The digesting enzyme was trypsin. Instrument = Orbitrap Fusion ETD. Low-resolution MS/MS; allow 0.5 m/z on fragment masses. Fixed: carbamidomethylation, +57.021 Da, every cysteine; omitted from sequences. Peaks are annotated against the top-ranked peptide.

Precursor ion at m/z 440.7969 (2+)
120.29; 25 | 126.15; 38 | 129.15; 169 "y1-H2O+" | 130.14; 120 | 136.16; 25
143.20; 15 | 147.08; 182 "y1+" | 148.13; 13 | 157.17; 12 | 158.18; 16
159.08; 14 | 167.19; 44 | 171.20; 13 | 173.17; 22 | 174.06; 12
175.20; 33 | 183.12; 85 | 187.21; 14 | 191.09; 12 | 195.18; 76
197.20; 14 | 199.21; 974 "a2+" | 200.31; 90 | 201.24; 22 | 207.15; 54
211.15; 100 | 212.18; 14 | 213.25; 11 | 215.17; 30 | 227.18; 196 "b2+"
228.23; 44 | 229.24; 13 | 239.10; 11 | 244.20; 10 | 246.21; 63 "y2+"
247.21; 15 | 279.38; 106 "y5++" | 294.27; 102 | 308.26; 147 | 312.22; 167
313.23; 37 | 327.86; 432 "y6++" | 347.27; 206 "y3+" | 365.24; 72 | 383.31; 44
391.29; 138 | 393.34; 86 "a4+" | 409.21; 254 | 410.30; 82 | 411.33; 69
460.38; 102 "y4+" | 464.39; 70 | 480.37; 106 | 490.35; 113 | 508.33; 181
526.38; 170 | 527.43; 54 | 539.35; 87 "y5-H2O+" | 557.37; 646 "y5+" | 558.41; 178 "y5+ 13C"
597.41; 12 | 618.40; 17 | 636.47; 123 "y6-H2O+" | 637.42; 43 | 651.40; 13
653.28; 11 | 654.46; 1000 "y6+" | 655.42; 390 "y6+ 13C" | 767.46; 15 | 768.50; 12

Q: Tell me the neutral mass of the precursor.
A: 879.579 Da, from (m/z − 1.00728) × 2.

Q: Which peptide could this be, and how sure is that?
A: ILPPLTVK (confident)